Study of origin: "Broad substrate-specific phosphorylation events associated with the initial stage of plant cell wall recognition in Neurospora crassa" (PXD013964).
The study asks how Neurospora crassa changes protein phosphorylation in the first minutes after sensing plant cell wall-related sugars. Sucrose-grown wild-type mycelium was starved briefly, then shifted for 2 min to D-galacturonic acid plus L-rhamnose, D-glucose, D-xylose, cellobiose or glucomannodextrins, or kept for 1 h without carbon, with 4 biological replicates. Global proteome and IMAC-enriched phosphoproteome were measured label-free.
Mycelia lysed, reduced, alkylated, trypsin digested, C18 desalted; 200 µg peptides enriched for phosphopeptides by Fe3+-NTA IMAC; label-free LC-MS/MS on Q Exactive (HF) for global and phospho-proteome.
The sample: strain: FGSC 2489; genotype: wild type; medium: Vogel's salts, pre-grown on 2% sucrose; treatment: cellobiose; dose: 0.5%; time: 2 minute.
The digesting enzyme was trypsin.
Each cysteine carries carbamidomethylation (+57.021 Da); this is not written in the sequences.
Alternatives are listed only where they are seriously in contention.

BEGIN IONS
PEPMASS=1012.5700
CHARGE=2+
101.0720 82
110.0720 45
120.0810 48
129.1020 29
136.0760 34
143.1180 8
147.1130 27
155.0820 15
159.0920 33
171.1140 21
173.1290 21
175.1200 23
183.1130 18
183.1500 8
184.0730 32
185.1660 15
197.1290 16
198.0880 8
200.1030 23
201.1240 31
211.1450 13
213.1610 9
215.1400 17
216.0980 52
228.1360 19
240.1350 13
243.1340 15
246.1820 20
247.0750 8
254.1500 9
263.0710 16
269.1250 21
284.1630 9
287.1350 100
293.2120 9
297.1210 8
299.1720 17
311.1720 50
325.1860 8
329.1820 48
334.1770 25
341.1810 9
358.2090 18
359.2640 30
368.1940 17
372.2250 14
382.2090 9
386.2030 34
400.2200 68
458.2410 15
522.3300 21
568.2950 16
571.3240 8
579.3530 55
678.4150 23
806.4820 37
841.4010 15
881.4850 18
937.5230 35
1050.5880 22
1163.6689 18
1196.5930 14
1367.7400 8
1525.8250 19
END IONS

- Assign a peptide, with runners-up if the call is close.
  ISQAVGTGFLIMGAVGYLVK
How sure: 99%

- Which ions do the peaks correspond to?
  imm Q = 101.0720, imm F = 120.0810, y1-H2O = 129.1020, imm Y = 136.0760, int(AV-CO) = 143.1180, y1 = 147.1130, int(AV) = 171.1140, a2 = 173.1290, b2-H2O = 183.1130, int(LV-CO) = 185.1660, int(SQ-H2O) = 198.0880, int(QA) = 200.1030, b2 = 201.1240, int(LV) = 213.1610, int(SQ) = 216.0980, int(AVG) = 228.1360, y2 = 246.1820, int(SQA-H2O) = 269.1250, int(SQA) = 287.1350, int(QAV) = 299.1720, b3-H2O = 311.1720, b3 = 329.1820, int(GYL) = 334.1770, y3 = 359.2640, a4 = 372.2250, b4-H2O = 382.2090, int(SQAV) = 386.2030, b4 = 400.2200, y4 = 522.3300, y5 = 579.3530, y6 = 678.4150, y8 = 806.4820, y9 = 937.5230, y10 = 1050.5880, y11 = 1163.6689, y15 = 1525.8250

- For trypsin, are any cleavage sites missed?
  None.

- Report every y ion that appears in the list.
  y1, y2, y3, y4, y5, y6, y8, y9, y10, y11 and y15.

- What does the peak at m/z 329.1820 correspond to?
  At m/z 329.1820 the ion is b3, which denotes the first 3 residues (ISQ), charge 1+.

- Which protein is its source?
  Probable protein transport protein Sec61 subunit gamma (9G6.310, Q9C2D4), residues 37 to 56.